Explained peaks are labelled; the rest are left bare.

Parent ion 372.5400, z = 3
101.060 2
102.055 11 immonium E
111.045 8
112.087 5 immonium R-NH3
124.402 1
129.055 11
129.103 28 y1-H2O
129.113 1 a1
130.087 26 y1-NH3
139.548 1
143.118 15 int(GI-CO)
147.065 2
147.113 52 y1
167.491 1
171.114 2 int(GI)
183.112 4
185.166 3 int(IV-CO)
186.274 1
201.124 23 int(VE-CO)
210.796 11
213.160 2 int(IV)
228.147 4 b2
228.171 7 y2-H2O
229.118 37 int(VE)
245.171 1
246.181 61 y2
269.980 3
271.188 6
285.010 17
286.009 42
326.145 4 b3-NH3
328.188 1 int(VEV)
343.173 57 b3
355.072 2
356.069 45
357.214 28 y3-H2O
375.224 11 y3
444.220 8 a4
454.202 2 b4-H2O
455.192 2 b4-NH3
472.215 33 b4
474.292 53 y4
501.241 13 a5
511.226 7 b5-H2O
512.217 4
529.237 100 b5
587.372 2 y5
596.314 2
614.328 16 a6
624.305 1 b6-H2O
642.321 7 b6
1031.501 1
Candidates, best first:
1. RADEGIVEVK, 99%
Mods: none; Monoisotopic mass: 1114.5982 Da; Precursor error: -0.1 ppm; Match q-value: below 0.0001; Protein match: Proline--tRNA ligase (proS, O31755); Residues: 533-542

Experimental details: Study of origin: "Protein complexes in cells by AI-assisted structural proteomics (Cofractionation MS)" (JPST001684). Taxon: Bacillus subtilis subsp. subtilis str. 168. Recorded for this sample: strain: 168. The enzyme used for digestion was trypsin. The spectra were recorded on Q Exactive.